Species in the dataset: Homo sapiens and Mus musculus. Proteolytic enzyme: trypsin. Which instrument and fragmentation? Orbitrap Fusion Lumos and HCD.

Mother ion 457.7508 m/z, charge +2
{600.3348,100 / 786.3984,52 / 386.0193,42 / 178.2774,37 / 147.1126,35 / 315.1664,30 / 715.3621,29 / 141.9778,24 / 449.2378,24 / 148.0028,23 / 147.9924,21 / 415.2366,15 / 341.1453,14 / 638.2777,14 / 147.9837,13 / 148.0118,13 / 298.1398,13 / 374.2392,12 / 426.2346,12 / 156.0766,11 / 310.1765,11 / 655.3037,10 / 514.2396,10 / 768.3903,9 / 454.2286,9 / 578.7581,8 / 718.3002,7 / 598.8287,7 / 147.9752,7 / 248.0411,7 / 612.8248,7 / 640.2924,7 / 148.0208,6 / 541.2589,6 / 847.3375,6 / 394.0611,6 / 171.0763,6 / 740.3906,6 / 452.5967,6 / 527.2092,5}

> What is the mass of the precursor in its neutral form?
With 1.00728 as the proton mass, (m/z − 1.00728) × 2 = 913.487 Da.

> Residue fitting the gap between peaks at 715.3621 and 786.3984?
The separation is 71.0363, consistent with alanine (A) at residue mass 71.0371.

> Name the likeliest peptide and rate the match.
KADPENIK - 0.99

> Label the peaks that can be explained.
147.1126 y1
298.1398 b3-NH3
315.1664 b3
341.1453 PEN internal
374.2392 y3
449.2378 prec-NH3++
454.2286 PENI internal
541.2589 b5
600.3348 y5
638.2777 b6-NH3
655.3037 b6
715.3621 y6
740.3906 a7
768.3903 b7
786.3984 y7

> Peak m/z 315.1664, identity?
That's b3 at m/z 315.1664, in other words the first 3 residues (KAD), charge 1+.

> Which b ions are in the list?
b3, b5, b6 and b7.

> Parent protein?
Telomere-associated protein RIF1 (RIF1, Q5UIP0, Homo sapiens), residues 1505 to 1512.